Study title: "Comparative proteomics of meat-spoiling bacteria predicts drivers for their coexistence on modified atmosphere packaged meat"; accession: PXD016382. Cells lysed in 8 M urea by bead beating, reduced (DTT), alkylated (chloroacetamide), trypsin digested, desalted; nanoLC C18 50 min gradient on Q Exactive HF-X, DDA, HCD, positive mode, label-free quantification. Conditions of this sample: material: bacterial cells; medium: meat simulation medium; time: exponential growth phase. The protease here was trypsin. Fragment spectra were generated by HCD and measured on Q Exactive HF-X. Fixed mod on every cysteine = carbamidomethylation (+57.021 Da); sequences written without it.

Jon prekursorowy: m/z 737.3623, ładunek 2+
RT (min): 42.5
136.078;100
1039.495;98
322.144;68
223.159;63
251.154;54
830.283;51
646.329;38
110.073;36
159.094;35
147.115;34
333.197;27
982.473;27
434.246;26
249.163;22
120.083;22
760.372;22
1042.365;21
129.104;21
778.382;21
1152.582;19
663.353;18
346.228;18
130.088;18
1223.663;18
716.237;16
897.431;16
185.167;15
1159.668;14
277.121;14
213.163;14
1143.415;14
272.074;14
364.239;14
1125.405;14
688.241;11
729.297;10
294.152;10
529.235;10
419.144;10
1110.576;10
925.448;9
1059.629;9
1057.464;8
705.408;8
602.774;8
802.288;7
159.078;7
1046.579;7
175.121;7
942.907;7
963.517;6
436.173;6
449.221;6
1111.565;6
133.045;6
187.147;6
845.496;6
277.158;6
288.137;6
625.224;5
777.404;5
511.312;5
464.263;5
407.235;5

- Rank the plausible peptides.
    SAYIGGFDSTSNVR | confident, 99%

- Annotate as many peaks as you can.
  175.121	y1
663.353	y6
778.382	y7
925.448	y8
982.473	y9
1039.495	y10
1152.582	y11
159.078	b2
322.144	b3
646.329	y6-NH3
760.372	y7-H2O
294.152	a3
120.083	immonium F
136.078	immonium Y
Further peaks fit a co-eluting peptide: HIIFSVANQAVM[Oxidation]K, 2+, precursor 737.41. Ions: y1 147.115, b2 251.154, b3 364.239, y4 464.263, b4 511.312, y7 777.404, y10 1110.576, y11 1223.663